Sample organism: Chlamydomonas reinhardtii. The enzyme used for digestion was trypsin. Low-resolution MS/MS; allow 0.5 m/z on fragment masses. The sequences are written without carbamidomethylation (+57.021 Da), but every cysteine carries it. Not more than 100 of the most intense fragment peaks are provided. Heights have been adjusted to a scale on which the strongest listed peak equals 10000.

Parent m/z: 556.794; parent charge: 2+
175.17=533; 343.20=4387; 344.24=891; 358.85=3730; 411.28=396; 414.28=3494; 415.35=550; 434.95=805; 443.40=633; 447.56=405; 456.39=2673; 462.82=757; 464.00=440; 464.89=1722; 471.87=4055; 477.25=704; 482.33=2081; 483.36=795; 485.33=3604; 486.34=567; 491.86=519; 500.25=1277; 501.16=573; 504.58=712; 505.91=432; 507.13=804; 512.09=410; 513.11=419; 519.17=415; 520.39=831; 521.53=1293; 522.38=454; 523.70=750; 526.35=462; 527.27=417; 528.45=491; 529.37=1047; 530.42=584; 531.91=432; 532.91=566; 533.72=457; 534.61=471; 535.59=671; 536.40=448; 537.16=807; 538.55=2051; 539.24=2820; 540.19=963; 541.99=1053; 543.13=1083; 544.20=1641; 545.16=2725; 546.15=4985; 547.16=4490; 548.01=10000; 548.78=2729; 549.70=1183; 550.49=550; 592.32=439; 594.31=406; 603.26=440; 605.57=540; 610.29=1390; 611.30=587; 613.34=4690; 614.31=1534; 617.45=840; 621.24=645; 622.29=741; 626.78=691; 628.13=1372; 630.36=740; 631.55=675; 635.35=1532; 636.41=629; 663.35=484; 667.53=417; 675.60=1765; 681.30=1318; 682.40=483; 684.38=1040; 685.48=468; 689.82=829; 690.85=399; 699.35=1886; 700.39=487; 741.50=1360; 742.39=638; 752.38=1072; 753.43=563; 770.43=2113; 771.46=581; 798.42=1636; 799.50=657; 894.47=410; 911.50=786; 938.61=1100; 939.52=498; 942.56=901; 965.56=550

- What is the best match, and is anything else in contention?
  GIGSGGAGAAAPAR
Reliability: 0.99

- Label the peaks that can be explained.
    175.17 y1
  343.20 y3
  411.28 b6-18
  414.28 y4
  415.35 y4 13C
  471.87 y12^2
  482.33 b7-18
  483.36 b7-18 13C
  485.33 y5
  486.34 y5 13C
  500.25 b7
  501.16 b7 13C
  539.24 b8-18
  540.19 b8-18 13C
  548.01 p-18^2
  610.29 b9-18
  611.30 b9-18 13C
  613.34 y7
  614.31 y7 13C
  681.30 b10-18
  682.40 b10-18 13C
  684.38 y8
  685.48 y8 13C
  699.35 b10
  700.39 b10 13C
  741.50 y9
  752.38 b11-18
  753.43 b11-18 13C
  770.43 b11
  771.46 b11 13C
  798.42 y10
  799.50 y10 13C
  938.61 b13
  939.52 b13 13C
  942.56 y12

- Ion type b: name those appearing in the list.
  b7, b10, b11 and b13.

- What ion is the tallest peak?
  The ion p-18^2 accounts for m/z 548.01: the whole peptide after loss of water.

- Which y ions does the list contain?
  y1, y3, y4, y5, y7, y8, y9, y10 and y12.